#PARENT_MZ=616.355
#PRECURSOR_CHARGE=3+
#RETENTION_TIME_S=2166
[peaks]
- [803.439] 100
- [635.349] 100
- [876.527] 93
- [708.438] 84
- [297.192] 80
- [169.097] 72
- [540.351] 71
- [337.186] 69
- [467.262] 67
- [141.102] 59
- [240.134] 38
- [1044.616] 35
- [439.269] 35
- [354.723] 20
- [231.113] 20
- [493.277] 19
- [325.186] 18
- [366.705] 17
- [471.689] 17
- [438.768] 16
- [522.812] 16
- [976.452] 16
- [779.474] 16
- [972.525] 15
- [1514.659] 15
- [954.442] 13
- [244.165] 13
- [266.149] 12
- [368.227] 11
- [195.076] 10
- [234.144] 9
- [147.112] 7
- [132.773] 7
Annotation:
- 141.102: int PA-CO
- 147.112: y1
- 169.097: int PA
- 240.134: int PAA
- 244.165: y2
- 266.149: int PAP
- 297.192: a3
- 325.186: b3
- 337.186: int APAP
- 354.723: y7(2+)
- 366.705: b8(2+)
- 368.227: int APAK
- 438.768: y9(2+)
- 467.262: b5
- 522.812: y11(2+)
- 540.351: y5
- 635.349: b7
- 708.438: y7
- 779.474: y8
- 803.439: b9
- 876.527: y9
- 1044.616: y11
Match: (fo)-KPAAAPAPAPAPAPAPAKPK (confidence 65%) / none of these (confidence 35%)
Precursor neutral mass: 1846.043 Da

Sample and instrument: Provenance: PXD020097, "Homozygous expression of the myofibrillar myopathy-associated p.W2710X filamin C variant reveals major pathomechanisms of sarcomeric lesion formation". The sample under study is from Mus musculus. Sample conditions: material: soleus muscle fiber sarcoplasm, laser-microdissected; extract: tryptic digest. Proteins were digested with trypsin. Spectra from Q Exactive.